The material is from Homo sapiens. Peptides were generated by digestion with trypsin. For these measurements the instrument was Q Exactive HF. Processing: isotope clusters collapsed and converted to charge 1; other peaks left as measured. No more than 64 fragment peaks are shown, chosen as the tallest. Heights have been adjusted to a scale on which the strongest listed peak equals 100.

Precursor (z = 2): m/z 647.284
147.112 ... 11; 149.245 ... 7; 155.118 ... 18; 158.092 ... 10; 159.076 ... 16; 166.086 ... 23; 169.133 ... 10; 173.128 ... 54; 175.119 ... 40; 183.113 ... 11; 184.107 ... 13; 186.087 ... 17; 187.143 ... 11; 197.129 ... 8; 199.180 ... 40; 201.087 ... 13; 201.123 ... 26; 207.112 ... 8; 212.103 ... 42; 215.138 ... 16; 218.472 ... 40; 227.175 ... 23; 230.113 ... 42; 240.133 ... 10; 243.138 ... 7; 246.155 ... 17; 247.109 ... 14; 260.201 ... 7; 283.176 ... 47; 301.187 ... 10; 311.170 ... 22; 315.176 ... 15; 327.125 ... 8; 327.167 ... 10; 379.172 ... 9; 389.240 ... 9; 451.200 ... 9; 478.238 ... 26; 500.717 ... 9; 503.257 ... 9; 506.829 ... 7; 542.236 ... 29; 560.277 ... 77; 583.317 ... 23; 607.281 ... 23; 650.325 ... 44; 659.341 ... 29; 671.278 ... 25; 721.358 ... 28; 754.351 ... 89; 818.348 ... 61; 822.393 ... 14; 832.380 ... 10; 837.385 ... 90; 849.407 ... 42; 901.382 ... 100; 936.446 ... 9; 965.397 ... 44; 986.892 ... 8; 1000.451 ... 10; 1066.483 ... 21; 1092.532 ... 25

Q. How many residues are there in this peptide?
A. A total of 11 residues.

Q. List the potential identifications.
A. {"AGTVM[Oxidation]FEYGM[Oxidation]R": "secure, 99%"}

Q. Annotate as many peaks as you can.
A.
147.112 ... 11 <unassigned>; 149.245 ... 7 <unassigned>; 155.118 ... 18 <unassigned>; 158.092 ... 10 <y1-NH3>; 159.076 ... 16 <unassigned>; 166.086 ... 23 <unassigned>; 169.133 ... 10 <unassigned>; 173.128 ... 54 <unassigned>; 175.119 ... 40 <y1>; 183.113 ... 11 <unassigned>; 184.107 ... 13 <unassigned>; 186.087 ... 17 <unassigned>; 187.143 ... 11 <unassigned>; 197.129 ... 8 <unassigned>; 199.180 ... 40 <unassigned>; 201.087 ... 13 <unassigned>; 201.123 ... 26 <unassigned>; 207.112 ... 8 <unassigned>; 212.103 ... 42 <b3-H2O>; 215.138 ... 16 <unassigned>; 218.472 ... 40 <unassigned>; 227.175 ... 23 <unassigned>; 230.113 ... 42 <b3>; 240.133 ... 10 <unassigned>; 243.138 ... 7 <unassigned>; 246.155 ... 17 <unassigned>; 247.109 ... 14 <unassigned>; 260.201 ... 7 <unassigned>; 283.176 ... 47 <unassigned>; 301.187 ... 10 <unassigned>; 311.170 ... 22 <b4-H2O>; 315.176 ... 15 <y3-CH4SO>; 327.125 ... 8 <unassigned>; 327.167 ... 10 <unassigned>; 379.172 ... 9 <y3>; 389.240 ... 9 <unassigned>; 451.200 ... 9 <unassigned>; 478.238 ... 26 <y4-CH4SO>; 500.717 ... 9 <unassigned>; 503.257 ... 9 <unassigned>; 506.829 ... 7 <unassigned>; 542.236 ... 29 <y4>; 560.277 ... 77 <unassigned>; 583.317 ... 23 <unassigned>; 607.281 ... 23 <y5-CH4SO>; 650.325 ... 44 <unassigned>; 659.341 ... 29 <unassigned>; 671.278 ... 25 <y5>; 721.358 ... 28 <unassigned>; 754.351 ... 89 <y6-CH4SO>; 818.348 ... 61 <y6>; 822.393 ... 14 <unassigned>; 832.380 ... 10 <unassigned>; 837.385 ... 90 <unassigned>; 849.407 ... 42 <unassigned>; 901.382 ... 100 <y7-CH4SO>; 936.446 ... 9 <unassigned>; 965.397 ... 44 <unassigned>; 986.892 ... 8 <unassigned>; 1000.451 ... 10 <y8-CH4SO>; 1066.483 ... 21 <unassigned>; 1092.532 ... 25 <unassigned>